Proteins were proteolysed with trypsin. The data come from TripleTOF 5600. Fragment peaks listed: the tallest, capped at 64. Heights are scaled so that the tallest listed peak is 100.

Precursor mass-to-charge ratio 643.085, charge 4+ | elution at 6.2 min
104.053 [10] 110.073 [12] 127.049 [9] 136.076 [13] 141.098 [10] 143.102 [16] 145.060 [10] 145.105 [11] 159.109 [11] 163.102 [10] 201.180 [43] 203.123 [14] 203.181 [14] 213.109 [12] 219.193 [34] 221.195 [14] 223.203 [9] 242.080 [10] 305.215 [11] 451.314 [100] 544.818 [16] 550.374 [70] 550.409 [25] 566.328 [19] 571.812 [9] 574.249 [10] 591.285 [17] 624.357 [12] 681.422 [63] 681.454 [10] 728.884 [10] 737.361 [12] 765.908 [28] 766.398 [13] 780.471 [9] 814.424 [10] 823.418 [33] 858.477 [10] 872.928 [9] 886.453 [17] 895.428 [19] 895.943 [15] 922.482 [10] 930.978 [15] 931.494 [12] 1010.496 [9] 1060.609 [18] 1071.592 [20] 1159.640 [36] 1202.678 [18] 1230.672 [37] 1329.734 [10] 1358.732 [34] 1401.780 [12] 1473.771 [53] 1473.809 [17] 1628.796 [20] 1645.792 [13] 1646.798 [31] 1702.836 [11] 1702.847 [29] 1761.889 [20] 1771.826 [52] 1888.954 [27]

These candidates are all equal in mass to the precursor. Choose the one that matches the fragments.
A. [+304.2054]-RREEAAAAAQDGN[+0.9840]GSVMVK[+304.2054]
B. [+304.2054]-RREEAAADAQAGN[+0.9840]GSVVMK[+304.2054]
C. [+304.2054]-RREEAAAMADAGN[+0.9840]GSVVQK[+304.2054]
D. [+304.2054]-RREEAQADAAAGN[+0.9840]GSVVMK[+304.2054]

A
b and y ions matched: 14 for A, 10 for B, 2 for C and 9 for D.

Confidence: fairly confident, 90%
Annotated peaks:
451.314	y1
681.422	y3
1473.771	b11
1230.672	b9
1159.640	b8
1358.732	b10
823.418	b13^2+
765.908	b12^2+
1888.954	b16
1628.796	b13-NH3
1071.592	b7-NH3
895.428	b15^2+
1202.678	a9
544.818	b7^2+
1645.792	b13
1702.836	b14
728.884	b11-NH3^2+
145.060	int(GS)
814.424	b13-H2O^2+
858.477	b4-NH3
104.053	immonium M
127.049	int(GS-H2O)
571.812	b8-NH3^2+
1010.496	b17^2+